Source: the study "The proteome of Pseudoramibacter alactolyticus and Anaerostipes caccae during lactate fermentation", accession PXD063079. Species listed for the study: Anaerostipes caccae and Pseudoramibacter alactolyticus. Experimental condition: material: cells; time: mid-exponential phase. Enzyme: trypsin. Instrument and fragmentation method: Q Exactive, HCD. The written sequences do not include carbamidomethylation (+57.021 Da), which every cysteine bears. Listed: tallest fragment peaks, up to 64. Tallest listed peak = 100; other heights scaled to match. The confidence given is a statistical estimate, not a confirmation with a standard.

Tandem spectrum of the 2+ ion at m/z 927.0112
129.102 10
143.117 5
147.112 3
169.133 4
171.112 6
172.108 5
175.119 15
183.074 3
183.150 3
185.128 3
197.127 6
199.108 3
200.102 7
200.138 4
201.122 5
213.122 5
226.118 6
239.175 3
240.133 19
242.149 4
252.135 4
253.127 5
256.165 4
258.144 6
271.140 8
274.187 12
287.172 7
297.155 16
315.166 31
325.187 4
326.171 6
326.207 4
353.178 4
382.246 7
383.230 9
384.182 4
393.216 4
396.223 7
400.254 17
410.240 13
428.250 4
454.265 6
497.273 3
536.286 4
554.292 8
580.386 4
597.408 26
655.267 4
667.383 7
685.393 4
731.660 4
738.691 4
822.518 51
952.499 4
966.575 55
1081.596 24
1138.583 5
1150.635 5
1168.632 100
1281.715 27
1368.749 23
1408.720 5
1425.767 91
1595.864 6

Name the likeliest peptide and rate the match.
GSLGIGSISDGSPQPLIVR
Probability correct: 99%
Also possible: none close

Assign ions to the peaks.
175.119: y1; 274.187: y2; 597.408: y5; 822.518: y7; 966.575: y9; 1081.596: y10; 1168.632: y11; 1281.715: y12; 1368.749: y13; 1425.767: y14; 1595.864: y16; 258.144: b3; 315.166: b4; 428.250: b5; 685.393: b8; 580.386: y5-NH3; 240.133: b3-H2O; 297.155: b4-H2O; 410.240: b5-H2O; 554.292: b7-H2O; 667.383: b8-H2O; 287.172: a4; 400.254: a5; 143.117: internal LG-CO; 171.112: internal LG; 201.122: internal SL; 226.118: internal PQ